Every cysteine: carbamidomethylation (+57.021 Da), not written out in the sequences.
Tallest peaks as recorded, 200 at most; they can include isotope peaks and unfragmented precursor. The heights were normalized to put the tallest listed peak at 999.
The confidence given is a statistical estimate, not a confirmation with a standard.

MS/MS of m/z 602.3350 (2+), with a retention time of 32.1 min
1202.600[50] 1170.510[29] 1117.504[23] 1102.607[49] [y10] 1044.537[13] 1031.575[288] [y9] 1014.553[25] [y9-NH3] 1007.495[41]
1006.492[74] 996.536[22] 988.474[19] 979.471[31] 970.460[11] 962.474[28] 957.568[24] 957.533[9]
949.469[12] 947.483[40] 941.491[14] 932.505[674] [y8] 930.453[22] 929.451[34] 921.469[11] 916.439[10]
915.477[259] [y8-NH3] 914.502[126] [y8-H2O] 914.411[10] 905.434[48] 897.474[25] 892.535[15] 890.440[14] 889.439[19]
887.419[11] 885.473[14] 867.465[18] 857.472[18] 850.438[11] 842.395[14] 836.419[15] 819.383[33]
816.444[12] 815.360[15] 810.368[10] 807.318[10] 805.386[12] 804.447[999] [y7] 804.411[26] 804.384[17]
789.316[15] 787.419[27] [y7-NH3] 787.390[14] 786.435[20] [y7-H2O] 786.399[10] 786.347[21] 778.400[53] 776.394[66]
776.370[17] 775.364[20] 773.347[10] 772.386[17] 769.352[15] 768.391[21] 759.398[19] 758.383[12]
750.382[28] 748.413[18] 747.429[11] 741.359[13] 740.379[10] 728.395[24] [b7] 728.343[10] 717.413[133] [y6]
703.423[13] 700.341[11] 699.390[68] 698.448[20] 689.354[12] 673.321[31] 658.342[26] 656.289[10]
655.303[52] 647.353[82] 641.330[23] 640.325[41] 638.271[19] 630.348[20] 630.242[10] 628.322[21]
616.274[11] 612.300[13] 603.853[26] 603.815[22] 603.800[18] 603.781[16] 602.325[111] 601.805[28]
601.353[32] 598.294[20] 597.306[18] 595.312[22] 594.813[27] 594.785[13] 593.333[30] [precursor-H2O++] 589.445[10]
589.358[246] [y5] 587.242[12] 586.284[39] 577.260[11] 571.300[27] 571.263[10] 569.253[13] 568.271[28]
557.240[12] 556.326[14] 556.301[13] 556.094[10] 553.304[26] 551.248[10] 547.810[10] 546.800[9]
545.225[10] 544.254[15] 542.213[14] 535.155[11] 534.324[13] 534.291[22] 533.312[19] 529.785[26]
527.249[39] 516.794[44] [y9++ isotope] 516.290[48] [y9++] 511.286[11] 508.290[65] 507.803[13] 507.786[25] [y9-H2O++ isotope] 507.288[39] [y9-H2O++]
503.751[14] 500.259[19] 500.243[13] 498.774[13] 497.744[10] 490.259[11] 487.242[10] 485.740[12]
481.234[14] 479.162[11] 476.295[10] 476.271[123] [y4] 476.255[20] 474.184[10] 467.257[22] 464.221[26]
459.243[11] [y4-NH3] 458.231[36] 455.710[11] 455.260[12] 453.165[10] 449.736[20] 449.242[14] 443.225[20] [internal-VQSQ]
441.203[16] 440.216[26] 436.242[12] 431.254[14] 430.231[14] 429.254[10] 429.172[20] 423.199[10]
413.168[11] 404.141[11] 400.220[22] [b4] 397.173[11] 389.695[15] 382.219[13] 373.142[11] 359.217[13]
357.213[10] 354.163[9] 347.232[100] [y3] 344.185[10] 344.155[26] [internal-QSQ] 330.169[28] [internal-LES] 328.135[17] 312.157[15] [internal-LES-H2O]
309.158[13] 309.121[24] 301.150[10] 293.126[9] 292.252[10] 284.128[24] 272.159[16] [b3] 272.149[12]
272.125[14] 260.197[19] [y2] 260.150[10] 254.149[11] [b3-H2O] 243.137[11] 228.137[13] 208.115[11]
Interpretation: TAVQSQLESIK
Assignment confidence: high
Modifications: none
Monoisotopic mass: 1202.6507 Da
Error: +4.0 ppm
Intensity explained: 51%
Bonds covered: 9 of 10

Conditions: The sample analysed here came from Adineta vaga. Sample details: material: whole animal soluble protein extract. The peptides come from proteins digested with trypsin. Tandem mass spectra were obtained on timsTOF Pro.